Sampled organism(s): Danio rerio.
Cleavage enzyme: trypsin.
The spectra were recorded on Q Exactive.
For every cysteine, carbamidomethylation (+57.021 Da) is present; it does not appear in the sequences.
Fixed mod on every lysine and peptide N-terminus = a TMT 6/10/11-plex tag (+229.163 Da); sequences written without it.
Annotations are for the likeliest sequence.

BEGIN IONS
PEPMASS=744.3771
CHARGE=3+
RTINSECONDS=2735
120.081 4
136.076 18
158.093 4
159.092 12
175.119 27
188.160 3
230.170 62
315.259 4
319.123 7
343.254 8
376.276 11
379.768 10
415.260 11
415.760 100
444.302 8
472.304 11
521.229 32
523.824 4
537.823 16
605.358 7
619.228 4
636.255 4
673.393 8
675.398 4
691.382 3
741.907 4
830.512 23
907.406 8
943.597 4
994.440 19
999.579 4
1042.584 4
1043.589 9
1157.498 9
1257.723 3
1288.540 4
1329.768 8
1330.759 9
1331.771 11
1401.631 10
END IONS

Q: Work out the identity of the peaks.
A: 415.760 b4 2+; 230.170 cleaved tag; 521.229 y3; 175.119 y1; 830.512 b4; 994.440 y8; 136.076 imm(Y); 537.823 b6 2+; 159.092 imm(W); 472.304 b5 2+; 1401.631 y11; 1157.498 y9; 907.406 y7; 943.597 b5; 158.093 y1-NH3; 619.228 y4-NH3; 1288.540 y10; 741.907 b10 2+; 636.255 y4; 691.382 b9 2+

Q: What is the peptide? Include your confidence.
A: KGADIMYSGTIDCWR
Confidence in the match: very high

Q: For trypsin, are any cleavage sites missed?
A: Cleavage did not occur after K1; the total is 1.

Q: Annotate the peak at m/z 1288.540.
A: m/z 1288.540 = y10; the last 10 residues (MYSGTIDCWR), charge 1+.